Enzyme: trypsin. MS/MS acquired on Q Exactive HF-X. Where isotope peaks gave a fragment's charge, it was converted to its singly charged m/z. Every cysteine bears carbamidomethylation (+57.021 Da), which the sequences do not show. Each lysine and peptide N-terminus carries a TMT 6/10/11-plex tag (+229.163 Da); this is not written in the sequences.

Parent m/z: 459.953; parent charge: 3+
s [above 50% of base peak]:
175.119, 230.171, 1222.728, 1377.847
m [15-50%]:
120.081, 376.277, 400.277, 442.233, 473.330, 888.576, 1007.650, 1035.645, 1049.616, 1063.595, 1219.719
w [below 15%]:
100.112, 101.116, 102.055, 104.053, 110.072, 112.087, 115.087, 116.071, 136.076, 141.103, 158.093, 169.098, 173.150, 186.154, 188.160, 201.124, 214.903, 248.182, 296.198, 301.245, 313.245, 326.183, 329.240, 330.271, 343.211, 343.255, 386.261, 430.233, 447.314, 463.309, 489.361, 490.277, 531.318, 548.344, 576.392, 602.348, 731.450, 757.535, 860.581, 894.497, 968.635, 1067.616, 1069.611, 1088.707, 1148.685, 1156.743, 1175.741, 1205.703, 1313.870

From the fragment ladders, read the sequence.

The precursor has m/z 459.953 and charge 3+, which gives a neutral mass of 1376.837 Da.

Stepping through the y ions from the C-terminus, beginning from water plus a proton (19.018):
y1 175.119: +156.101 = R
y3 343.211: +168.092 = possibly A + P (order not shown)
y4 490.277: +147.066 = F
y(n) 1049.616: +559.339 = residues left unassigned
Gap from the last y ion to MH+: 328.23 = V with the terminal +229.16

b-ion ladder, read starting at the N-terminus, from a single proton (1.007):
b1 329.240: +328.233 = V with the terminal +229.16
b2 400.277: +71.037 = A
b3 531.318: +131.041 = M
b4 888.576: +357.258 = K(+229.16)
b5 1035.645: +147.069 = F
Whole peptide (MH+, less water) minus the last b ion: 324.19 = residues left unassigned

Putting the steps together: VAMKF{168.092}R. This is not a full sequence.

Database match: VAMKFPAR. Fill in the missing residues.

168.092 Da is PA, whose residues add up to 168.090.
The whole peptide comes to 1376.837 Da, against 1376.837 measured.

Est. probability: 99%
Identified fragments: imm M at 104.053; imm R-NH3 at 112.087; imm F at 120.081; y1-NH3 at 158.093; y1 at 175.119; cleaved tag at 230.171; a1 at 301.245; y3-NH3 at 326.183; b1 at 329.240; y3 at 343.211; b2 at 400.277; y4 at 490.277; b3 at 531.318; a4 at 860.581; b4 at 888.576; a5 at 1007.650; b5 at 1035.645; y7 at 1049.616; precursor at 1377.847